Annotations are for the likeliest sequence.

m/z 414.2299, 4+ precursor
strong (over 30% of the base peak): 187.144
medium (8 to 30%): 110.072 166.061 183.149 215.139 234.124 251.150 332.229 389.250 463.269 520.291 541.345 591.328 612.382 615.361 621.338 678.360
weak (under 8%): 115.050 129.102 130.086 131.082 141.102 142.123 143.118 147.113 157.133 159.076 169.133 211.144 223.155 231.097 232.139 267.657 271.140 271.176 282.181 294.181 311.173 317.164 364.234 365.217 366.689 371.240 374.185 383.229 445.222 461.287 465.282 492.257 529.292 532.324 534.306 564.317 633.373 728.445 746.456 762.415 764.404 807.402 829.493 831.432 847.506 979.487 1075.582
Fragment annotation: 147.113 [y(1) +K] | 389.250 [y(2) +K[GG]] | 520.291 [y(3) +M] | 591.328 [y(4) +A] | 678.360 [y(5) +S] | 807.402 [y(6) +E] | 979.487 [y(8) +AT] | 215.139 [b(2) +TI] | 465.282 [b(4) +IH] | 746.456 [b(7) +PLA] | 847.506 [b(8) +T] | 129.102 [y(1)-18] | 130.086 [y(1)-17] | 371.240 [y(2)-18] | 728.445 [b(7)-18] | 829.493 [b(8)-18] | 187.144 [a(2)] | 131.082 [internal-SA-28] | 159.076 [internal-SA] | 183.149 [internal-PL-28] | 211.144 [internal-PL] | 223.155 [internal-IH-28] | 231.097 [internal-TE] | 251.150 [internal-IH] | 282.181 [internal-PLA] | 364.234 [internal-IIH] | 374.185 [internal-MK[GG]] | 383.229 [internal-PLAT] | 445.222 [internal-AMK[GG]] | 461.287 [internal-IIHP] | 110.072 [immonium H]
Top hit: TIIHPLATESAMK[GG]K
Confidence in the match: 99%
Molecular formula: C72H124N20O22S
Intensity explained: 64%
Bond coverage: 10 of 13
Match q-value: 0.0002
Source protein: 60s ribosomal protein l25 (A0A0F7SFU4)
Location: 75-88

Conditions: Species: Phaffia rhodozyma. Recorded for this sample: strain: CBS 6938; material: cells; time: 12 h culture; extract: K-ε-GG ubiquitin remnant peptide enrichment. Proteins were proteolysed with trypsin. The spectra come from Q Exactive HF-X, and fragmentation was by HCD.